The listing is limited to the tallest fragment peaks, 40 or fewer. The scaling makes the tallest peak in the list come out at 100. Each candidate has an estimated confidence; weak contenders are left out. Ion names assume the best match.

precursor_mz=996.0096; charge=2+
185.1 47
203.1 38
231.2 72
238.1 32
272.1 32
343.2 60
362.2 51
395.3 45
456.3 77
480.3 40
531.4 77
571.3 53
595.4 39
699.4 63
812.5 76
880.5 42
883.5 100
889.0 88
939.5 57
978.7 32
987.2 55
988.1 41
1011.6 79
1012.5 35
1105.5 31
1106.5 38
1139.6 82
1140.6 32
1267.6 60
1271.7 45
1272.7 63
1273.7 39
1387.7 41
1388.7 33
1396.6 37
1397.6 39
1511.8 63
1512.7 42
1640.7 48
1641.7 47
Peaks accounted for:
185.1  y1 +R(+10.01)
272.1  y2 +S
343.2  y3 +A
456.3  y4 +I
571.3  y5 +D
699.4  y6 +Q
812.5  y7 +L
883.5  y8 +A
1011.6  y9 +Q
1139.6  y10 +Q
1267.6  y11 +Q
1396.6  y12 +E
1511.8  y13 +D
1640.7  y14 +E
889.0  y15++ +K(+8.01)
939.5  y16++ +T
480.3  b4
595.4  b5 +D
987.2  prec-H2O++
1012.5  y9 isotope
1140.6  y10 isotope
1397.6  y12 isotope
1512.7  y13 isotope
1641.7  y14 isotope
Possible identities: {"LTK(+8.01)EDEQQQALQDIASR(+10.01)": "near certain"}
Elemental formula: C69[13C]12H137N19[15N]6O32
Calculated monoisotopic mass: 1990.0086 Da
Error: -2.0 ppm
Explained intensity: 65%
Source protein: DNA ligase 3 (LIG3, P49916)
Neutral mass: 1990.005 Da
Residues whose order the peaks leave open: none

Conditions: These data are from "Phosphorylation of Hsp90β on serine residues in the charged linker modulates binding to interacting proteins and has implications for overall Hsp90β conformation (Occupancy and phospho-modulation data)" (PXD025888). Taxonomy: Homo sapiens. Mass spectrometer: Orbitrap Fusion. The fragment scans are low resolution (about ±0.5 m/z).